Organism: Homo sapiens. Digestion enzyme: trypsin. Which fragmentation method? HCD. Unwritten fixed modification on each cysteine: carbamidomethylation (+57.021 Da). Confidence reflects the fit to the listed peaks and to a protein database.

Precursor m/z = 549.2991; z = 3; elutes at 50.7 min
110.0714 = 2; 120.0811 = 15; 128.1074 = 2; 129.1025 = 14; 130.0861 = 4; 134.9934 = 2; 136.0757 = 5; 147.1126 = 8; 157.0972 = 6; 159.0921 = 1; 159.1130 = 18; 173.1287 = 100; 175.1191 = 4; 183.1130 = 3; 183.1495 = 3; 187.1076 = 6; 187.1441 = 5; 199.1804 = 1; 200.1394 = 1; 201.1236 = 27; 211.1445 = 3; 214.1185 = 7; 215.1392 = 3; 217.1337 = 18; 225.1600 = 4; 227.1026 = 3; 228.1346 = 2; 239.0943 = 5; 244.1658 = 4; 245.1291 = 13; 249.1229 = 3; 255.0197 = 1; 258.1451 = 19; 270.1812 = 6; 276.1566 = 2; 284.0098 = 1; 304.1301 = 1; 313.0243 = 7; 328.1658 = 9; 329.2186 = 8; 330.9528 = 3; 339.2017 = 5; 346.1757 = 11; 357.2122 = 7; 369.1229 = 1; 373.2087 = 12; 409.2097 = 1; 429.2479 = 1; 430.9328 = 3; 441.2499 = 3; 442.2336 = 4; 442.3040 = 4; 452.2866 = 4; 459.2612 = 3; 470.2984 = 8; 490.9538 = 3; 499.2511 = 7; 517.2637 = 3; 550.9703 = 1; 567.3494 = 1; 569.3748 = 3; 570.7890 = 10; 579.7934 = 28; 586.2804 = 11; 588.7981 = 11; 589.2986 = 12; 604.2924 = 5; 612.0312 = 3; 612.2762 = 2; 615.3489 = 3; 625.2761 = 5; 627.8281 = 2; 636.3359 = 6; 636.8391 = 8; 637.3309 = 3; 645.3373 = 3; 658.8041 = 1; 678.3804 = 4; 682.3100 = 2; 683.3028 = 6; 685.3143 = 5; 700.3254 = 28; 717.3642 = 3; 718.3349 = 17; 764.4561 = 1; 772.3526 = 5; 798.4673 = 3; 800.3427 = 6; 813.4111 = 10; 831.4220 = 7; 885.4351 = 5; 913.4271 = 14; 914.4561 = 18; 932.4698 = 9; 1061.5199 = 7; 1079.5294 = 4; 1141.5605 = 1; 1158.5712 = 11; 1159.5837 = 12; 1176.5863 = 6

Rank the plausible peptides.
SLGVLPFTLNSGSPEK (almost certain)

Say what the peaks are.
120.0811,immonium F
129.1025,y(1)-H2O
130.0861,y(1)-NH3
147.1126,y(1)
157.0972,int GV
173.1287,a(2)
183.1130,b(2)-H2O
183.1495,int LP-CO
187.1076,y(3)(2+)
187.1441,int TL-CO
200.1394,int LN-CO
201.1236,b(2)
211.1445,int LP
215.1392,int TL
217.1337,int PF-CO
227.1026,int PE
228.1346,int LN
245.1291,int PF
249.1229,int FT
258.1451,b(3)
270.1812,int LGV
276.1566,y(2)
328.1658,int PFT-H2O
329.2186,a(4)
339.2017,b(4)-H2O
346.1757,int PFT
357.2122,b(4)
373.2087,y(3)
442.2336,y(4)-H2O
442.3040,a(5)
452.2866,b(5)-H2O
459.2612,int LPFT
470.2984,b(5)
499.2511,y(5)-H2O
517.2637,y(5)
567.3494,b(6)
579.7934,y(11)-H2O(2+)
586.2804,y(6)-H2O
588.7981,y(11)(2+)
589.2986,y(11)(2+)+i
604.2924,y(6)
636.3359,y(12)-H2O(2+)
636.8391,y(12)-H2O(2+)+i
645.3373,y(12)(2+)
700.3254,y(7)-H2O
718.3349,y(7)
813.4111,y(8)-H2O
831.4220,y(8)
914.4561,y(9)-H2O
932.4698,y(9)
1061.5199,y(10)-H2O
1079.5294,y(10)
1158.5712,y(11)-H2O
1159.5837,y(11)-H2O+i
1176.5863,y(11)

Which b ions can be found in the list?
b2, b3, b4, b5 and b6.

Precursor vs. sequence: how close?
Calculated m/z 549.2980 implies an error of +1.9 ppm.

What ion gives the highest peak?
The signal at m/z 173.1287 corresponds to a(2), namely the first 2 residues (SL), charge 1+, minus CO.

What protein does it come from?
Condensin-2 complex subunit D3 (NCAPD3, P42695), residues 1372 to 1387.